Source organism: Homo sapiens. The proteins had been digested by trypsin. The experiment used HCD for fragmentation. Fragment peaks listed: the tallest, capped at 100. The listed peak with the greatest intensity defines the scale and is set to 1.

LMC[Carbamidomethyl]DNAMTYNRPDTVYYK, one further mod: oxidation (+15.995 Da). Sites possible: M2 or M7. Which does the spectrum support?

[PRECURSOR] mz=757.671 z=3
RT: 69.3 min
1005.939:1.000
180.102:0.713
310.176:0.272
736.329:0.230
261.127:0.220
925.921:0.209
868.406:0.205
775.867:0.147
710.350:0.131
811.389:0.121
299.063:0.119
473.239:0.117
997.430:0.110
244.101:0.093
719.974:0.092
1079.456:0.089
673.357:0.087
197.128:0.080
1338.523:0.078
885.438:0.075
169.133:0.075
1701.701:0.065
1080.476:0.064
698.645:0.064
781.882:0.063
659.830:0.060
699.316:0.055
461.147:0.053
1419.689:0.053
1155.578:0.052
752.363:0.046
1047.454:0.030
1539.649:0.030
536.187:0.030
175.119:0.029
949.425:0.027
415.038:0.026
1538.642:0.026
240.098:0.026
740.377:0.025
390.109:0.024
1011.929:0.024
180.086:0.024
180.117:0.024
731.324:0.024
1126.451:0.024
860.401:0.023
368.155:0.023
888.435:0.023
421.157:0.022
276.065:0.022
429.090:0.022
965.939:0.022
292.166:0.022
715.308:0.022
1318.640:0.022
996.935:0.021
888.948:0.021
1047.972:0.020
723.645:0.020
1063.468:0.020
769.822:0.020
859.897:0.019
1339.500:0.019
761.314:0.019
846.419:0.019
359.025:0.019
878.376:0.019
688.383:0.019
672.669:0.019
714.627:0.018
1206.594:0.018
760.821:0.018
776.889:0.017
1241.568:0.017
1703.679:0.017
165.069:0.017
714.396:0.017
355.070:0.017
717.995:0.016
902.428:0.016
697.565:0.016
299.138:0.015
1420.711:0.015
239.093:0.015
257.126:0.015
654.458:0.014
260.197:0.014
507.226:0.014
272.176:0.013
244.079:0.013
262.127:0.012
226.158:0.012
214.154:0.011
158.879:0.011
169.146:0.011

The residue carrying it is M2: LM[Oxidation]C[Carbamidomethyl]DNAMTYNRPDTVYYK. Localization to M2 is in line with b2 at 261.127, y15 2+ at 925.921 and y16 2+ at 1005.939; localization to M7 is not.

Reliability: 99%
Peak annotations:
y16 2+ 1005.939
y2 310.176
b2 261.127
y15 2+ 925.921
y14 2+ 868.406
y12 2+ 775.867
y11 2+ 710.350
y13 2+ 811.389
y3 473.239
y16-NH3 2+ 997.430
y17 3+ 719.974
y17 2+ 1079.456
y5 673.357
b2-CH4SO 197.128
y7 885.438
y10 2+ 659.830
C[Carbamidomethyl]DNA internal 461.147
y11 1419.689
y9 1155.578
y17-CH4SO 2+ 1047.454
b4 536.187
C[Carbamidomethyl]DN internal 390.109
y14-NH3 2+ 13C 860.401
b3 421.157
C[Carbamidomethyl]D internal 276.065
y2-H2O 292.166
y10 1318.640
y16-H2O 2+ 996.935
y14-NH3 2+ 859.897